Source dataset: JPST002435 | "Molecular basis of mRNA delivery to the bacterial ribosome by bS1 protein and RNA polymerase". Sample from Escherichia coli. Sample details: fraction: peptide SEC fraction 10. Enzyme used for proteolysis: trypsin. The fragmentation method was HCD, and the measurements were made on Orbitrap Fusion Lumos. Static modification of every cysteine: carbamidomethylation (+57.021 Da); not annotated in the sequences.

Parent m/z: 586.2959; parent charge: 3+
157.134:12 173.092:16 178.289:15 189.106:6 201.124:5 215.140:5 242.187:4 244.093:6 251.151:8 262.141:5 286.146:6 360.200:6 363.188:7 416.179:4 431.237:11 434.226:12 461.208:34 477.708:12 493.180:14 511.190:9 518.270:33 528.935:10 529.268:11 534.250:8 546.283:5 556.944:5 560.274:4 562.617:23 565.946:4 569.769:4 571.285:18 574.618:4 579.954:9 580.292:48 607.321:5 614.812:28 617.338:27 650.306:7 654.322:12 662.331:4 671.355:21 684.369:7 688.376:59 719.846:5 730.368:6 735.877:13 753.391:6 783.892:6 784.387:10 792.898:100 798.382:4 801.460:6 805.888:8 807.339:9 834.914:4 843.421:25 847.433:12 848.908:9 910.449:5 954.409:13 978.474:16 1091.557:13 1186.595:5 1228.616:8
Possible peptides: {"ATNELHLMYLHATDK": "very high"}
Mass error: +2.5 ppm
Explained intensity: 55%
Species: Escherichia coli
Precursor neutral mass: 1755.866 Da
Stretches of unproven order: none
Fragment annotation:
- 173.092: b2+
- 244.093: NE internal
- 251.151: LH internal
- 262.141: y2+
- 286.146: y5++
- 363.188: y3+
- 416.179: b4+
- 434.226: y4+
- 528.935: y13+++
- 529.268: b5+
- 546.283: y9++
- 562.617: y14+++
- 571.285: y5+
- 580.292: p-H2O+++
- 614.812: y10++
- 662.331: b11++
- 671.355: y11++
- 684.369: y6+
- 735.877: y12++
- 783.892: y13-H2O++
- 784.387: y13-NH3++
- 792.898: y13++
- 805.888: b14++
- 834.914: y14-NH3++
- 843.421: y14++
- 847.433: y7+
- 910.449: b8+
- 978.474: y8+
- 1091.557: y9+
- 1186.595: b10+
- 1228.616: y10+